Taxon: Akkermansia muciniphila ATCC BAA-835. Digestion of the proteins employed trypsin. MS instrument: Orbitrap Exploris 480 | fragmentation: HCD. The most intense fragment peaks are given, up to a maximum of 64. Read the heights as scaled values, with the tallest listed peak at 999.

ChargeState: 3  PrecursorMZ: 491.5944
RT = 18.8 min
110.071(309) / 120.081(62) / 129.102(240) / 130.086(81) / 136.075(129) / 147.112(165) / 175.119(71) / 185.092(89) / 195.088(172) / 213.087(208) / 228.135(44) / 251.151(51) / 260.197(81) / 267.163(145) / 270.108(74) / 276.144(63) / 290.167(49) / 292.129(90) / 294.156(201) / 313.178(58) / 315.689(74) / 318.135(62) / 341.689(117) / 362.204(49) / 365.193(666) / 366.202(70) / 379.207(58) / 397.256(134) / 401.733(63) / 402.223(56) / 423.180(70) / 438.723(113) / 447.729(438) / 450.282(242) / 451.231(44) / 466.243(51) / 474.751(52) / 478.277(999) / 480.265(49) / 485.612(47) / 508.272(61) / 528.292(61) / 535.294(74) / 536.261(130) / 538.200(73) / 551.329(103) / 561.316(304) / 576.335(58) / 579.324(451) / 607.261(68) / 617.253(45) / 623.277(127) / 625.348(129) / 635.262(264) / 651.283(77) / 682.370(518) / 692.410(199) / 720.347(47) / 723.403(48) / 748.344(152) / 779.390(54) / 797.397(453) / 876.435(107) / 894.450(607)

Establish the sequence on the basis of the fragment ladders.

The precursor at m/z 491.5944, charge 3+, has a neutral mass of 1471.761 Da.

y ions, from the C-terminus, starting at water plus a proton (19.018):
y1 147.112: +128.094 = K
y2 260.197: +113.085 = L/I
y3 397.256: +137.059 = H
y4 528.292: +131.036 = M
y5 625.348: +97.056 = P
y6 682.370: +57.022 = G
y7 797.397: +115.027 = D
y8 894.450: +97.053 = P
Mass difference, last y ion to MH+: 578.32 = a stretch of undetermined residues

b ions: N-terminus first, starting mass one proton (1.007):
b2 195.088: +194.081 = a mass that would fit G + H
b3 294.156: +99.068 = V
b4 365.193: +71.037 = A
b5 478.277: +113.084 = L/I
b6 579.324: +101.047 = T

That gives [194.081 Da]VALTPDGPMHLK; these steps do not settle the rest. L is written for L/I.

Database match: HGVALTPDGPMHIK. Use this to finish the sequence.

HG accounts for the 194.081 gap (calc. 194.080).
Calculated mass 1471.761 Da; observed 1471.761 Da.

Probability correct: 99%
Peaks accounted for: 147.11 is y_1, 260.20 is y_2, 397.26 is y_3, 528.29 is y_4, 625.35 is y_5, 313.18 is y_5++, 682.37 is y_6, 341.69 is y_6++, 797.40 is y_7, 894.45 is y_8, 447.73 is y_8++, 195.09 is b_2, 294.16 is b_3, 365.19 is b_4, 478.28 is b_5, 579.32 is b_6, 290.17 is b_6++, 129.10 is y_1-H2O, 130.09 is y_1-NH3, 779.39 is y_7-H2O, 876.44 is y_8-H2O, 438.72 is y_8-H2O++, 276.14 is b_3-H2O, 561.32 is b_6-H2O, 450.28 is a_5, 551.33 is a_6, 185.09 is internal PD-CO, 213.09 is internal PD, 228.14 is internal GVA, 251.15 is internal HI, 270.11 is internal PDG, 423.18 is internal GPMH, 635.26 is internal PDGPMH, 110.07 is imm. H